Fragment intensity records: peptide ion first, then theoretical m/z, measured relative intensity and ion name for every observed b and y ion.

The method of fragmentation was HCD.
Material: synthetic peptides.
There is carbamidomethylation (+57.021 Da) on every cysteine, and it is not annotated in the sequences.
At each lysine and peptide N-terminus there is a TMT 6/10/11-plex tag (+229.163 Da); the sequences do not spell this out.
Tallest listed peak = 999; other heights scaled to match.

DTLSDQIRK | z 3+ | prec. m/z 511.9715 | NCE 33
<peaks>
#1 (266.692 10) y2²⁺
#2 (323.234 20) y3²⁺
#3 (345.197 80) b1
#4 (376.276 110) y1
#5 (387.263 999) y4²⁺
#6 (444.777 10) y5²⁺
#7 (446.245 40) b2
#8 (488.293 10) y6²⁺
#9 (559.329 10) b3
#10 (595.359 40) y8²⁺
</peaks>

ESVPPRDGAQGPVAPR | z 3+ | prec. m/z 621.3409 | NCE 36
<peaks>
#1 (175.119 410) y1
#2 (270.169 30) y5²⁺
#3 (272.172 210) y2
#4 (343.209 100) y3
#5 (359.213 210) b1
#6 (442.277 20) y4
#7 (446.245 300) b2
#8 (448.264 180) b6²⁺
#9 (505.777 749) b7²⁺
#10 (534.288 50) b8²⁺
#11 (539.330 150) y5
#12 (545.313 999) b3
#13 (562.302 20) y11²⁺
#14 (569.806 60) b9²⁺
#15 (596.352 320) y6
#16 (610.828 40) y12²⁺
#17 (633.836 120) b10²⁺
#18 (642.366 50) b4
#19 (659.355 410) y13²⁺
#20 (662.346 599) b11²⁺
#21 (708.889 120) y14²⁺
#22 (710.873 170) b12²⁺
#23 (724.410 140) y7
#24 (752.405 370) y15²⁺
#25 (760.407 559) b13²⁺
#26 (795.447 100) y8
#27 (795.925 629) b14²⁺
#28 (844.452 120) b15²⁺
#29 (852.469 989) y9
#30 (967.496 280) y10
#31 (1323.685 30) b11
</peaks>

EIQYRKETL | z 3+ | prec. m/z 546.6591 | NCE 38
<peaks>
#1 (132.102 140) y1
#2 (233.150 290) y2
#3 (359.213 869) b1
#4 (438.279 60) y5²⁺
#5 (472.297 939) b2
#6 (519.811 180) y6²⁺
#7 (583.840 320) y7²⁺
#8 (600.355 999) b3
#9 (640.382 729) y8²⁺
#10 (719.450 500) y4
#11 (763.419 240) b4
</peaks>

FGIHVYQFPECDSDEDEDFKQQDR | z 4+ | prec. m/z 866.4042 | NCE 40
<peaks>
#1 (175.119 170) y1
#2 (290.146 20) y2
#3 (342.705 999) b4²⁺
#4 (377.239 20) b1
#5 (392.239 330) b5²⁺
#6 (418.204 30) y3
#7 (434.260 160) b2
#8 (473.771 130) b6²⁺
#9 (525.798 150) y6²⁺
#10 (537.800 110) b7²⁺
#11 (546.263 40) y4
#12 (547.344 849) b3
#13 (583.312 40) y7²⁺
#14 (611.335 20) b8²⁺
#15 (647.833 120) y8²⁺
#16 (684.403 460) b4
#17 (705.347 30) y9²⁺
#18 (769.868 130) y10²⁺
#19 (783.471 140) b5
#20 (827.381 30) y11²⁺
#21 (870.897 150) y12²⁺
#22 (903.521 20) y5
#23 (928.411 50) y13²⁺
#24 (946.535 80) b6
#25 (1008.426 90) y14²⁺
#26 (1050.589 120) y6
#27 (1072.947 60) y15²⁺
#28 (1074.593 60) b7
#29 (1121.474 180) y16²⁺
#30 (1165.616 30) y7
#31 (1195.008 30) y17²⁺
#32 (1294.659 50) y8
#33 (1409.686 20) y9
#34 (1538.728 20) y10
</peaks>

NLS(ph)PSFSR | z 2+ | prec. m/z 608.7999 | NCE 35
<peaks>
#1 (175.119 390) y1
#2 (262.151 100) y2
#3 (344.213 320) b1
#4 (409.219 90) y3
#5 (457.297 160) b2
#6 (496.251 30) y4
#7 (593.304 999) y5
</peaks>

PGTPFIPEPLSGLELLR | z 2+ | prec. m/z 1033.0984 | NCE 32
<peaks>
#1 (175.119 200) y1
#2 (288.203 30) y2
#3 (327.223 10) b1
#4 (384.244 230) b2
#5 (401.287 130) y3
#6 (485.292 909) b3
#7 (530.330 30) y4
#8 (643.414 10) y5
#9 (700.435 60) y6
#10 (729.413 490) b5
#11 (787.467 50) y7
#12 (842.497 719) b6
#13 (900.551 10) y8
#14 (939.550 10) b7
#15 (997.604 519) y9
#16 (1068.593 270) b8
#17 (1126.647 30) y10
#18 (1223.699 999) y11
#19 (1278.729 40) b10
#20 (1336.783 130) y12
#21 (1365.762 20) b11
#22 (1422.783 20) b12
#23 (1483.852 60) y13
#24 (1535.867 20) b13
#25 (1580.905 809) y14
#26 (1664.910 50) b14
#27 (1681.952 50) y15
#28 (1738.974 60) y16
#29 (1777.994 20) b15
#30 (1891.078 70) b16
</peaks>

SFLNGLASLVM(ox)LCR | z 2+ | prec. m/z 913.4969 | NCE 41
<peaks>
#1 (175.119 549) y1
#2 (317.202 999) b1
#3 (335.150 130) y2
#4 (448.234 200) y3
#5 (464.271 959) b2
#6 (577.355 360) b3
#7 (691.398 420) b4
#8 (748.419 839) b5
#9 (861.503 519) b6
#10 (932.540 400) b7
#11 (1019.572 490) b8
#12 (1132.656 120) b9
#13 (1231.725 100) b10
</peaks>

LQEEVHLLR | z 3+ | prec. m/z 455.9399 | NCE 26
<peaks>
#1 (175.119 120) y1
#2 (269.677 979) y4²⁺
#3 (288.203 190) y2
#4 (319.211 529) y5²⁺
#5 (343.254 140) b1
#6 (383.732 80) y6²⁺
#7 (401.287 649) y3
#8 (448.253 10) y7²⁺
#9 (471.313 240) b2
#10 (483.266 360) b6²⁺
#11 (512.283 20) y8²⁺
#12 (538.346 939) y4
#13 (539.808 80) b7²⁺
#14 (596.350 40) b8²⁺
#15 (600.355 480) b3
#16 (637.414 260) y5
#17 (729.398 999) b4
#18 (766.457 80) y6
#19 (828.466 519) b5
#20 (895.500 40) y7
#21 (1023.558 10) y8
</peaks>